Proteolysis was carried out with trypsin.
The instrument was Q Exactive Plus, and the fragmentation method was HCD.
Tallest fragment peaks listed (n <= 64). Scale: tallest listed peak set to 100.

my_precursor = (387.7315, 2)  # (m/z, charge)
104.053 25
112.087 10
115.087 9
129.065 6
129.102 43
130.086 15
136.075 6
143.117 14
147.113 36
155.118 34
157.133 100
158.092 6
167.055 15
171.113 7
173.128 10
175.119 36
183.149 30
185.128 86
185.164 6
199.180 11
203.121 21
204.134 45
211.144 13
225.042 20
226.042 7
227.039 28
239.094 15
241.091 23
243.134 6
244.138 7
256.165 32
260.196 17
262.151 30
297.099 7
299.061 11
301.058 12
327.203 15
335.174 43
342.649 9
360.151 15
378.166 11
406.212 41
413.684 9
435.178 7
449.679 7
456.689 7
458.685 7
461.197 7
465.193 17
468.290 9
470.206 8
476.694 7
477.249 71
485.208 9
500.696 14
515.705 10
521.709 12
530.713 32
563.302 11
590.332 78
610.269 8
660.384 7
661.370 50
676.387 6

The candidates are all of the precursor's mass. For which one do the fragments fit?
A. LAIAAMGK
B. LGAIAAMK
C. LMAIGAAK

A, namely LAIAAMGK. Looking at matched b and y ions, we get 8 for A, 3 for B and 2 for C.

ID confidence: near certain, 99%
Peak labels: 104.053 -> immonium M, 129.102 -> y1-H2O, 130.086 -> y1-NH3, 147.113 -> y1, 157.133 -> a2, 185.128 -> b2, 204.134 -> y2, 256.165 -> internal-AIA, 327.203 -> internal-AIAA, 335.174 -> y3, 406.212 -> y4, 477.249 -> y5, 590.332 -> y6, 661.370 -> y7